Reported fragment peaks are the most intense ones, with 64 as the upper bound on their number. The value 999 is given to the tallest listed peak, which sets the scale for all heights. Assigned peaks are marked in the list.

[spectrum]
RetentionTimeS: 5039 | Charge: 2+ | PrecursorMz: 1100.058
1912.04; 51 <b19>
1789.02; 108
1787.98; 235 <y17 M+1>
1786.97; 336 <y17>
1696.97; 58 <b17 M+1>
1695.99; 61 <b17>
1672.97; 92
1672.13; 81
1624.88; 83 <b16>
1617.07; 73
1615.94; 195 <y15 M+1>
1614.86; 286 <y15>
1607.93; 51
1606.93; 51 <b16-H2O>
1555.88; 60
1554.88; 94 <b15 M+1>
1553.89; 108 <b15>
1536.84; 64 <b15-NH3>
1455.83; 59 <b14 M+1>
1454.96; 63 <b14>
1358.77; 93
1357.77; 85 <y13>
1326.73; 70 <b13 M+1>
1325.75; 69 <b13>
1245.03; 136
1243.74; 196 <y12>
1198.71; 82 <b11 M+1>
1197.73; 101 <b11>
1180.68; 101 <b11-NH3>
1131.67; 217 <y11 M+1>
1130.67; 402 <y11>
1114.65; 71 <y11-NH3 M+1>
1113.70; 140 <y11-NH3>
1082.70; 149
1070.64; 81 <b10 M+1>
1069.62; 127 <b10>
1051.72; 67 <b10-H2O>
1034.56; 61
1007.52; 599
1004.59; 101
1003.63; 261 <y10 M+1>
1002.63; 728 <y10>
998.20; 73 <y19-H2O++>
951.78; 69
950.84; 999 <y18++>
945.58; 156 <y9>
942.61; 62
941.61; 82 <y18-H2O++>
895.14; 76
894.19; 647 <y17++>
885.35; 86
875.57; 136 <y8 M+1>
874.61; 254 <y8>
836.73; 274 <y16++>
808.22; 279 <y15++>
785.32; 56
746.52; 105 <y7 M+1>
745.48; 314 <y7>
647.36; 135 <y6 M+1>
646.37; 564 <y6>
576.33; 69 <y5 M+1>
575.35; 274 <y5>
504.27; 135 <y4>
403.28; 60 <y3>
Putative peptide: SVIIN[Deamidated]GPC[Carbamidomethyl]NLQGAEVAATDLR
Match probability: 60%
Alternatives: SVIINGPC[Carbamidomethyl]N[Deamidated]LQGAEVAATDLR, 30%
Organism: Thermaerobacillus caldiproteolyticus

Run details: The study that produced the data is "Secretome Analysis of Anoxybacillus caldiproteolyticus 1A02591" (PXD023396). The analysed material came from Thermaerobacillus caldiproteolyticus. Enzyme: trypsin. How were the spectra acquired? On LTQ Orbitrap Elite, using CID. The fragment scans are low resolution (about ±0.5 m/z).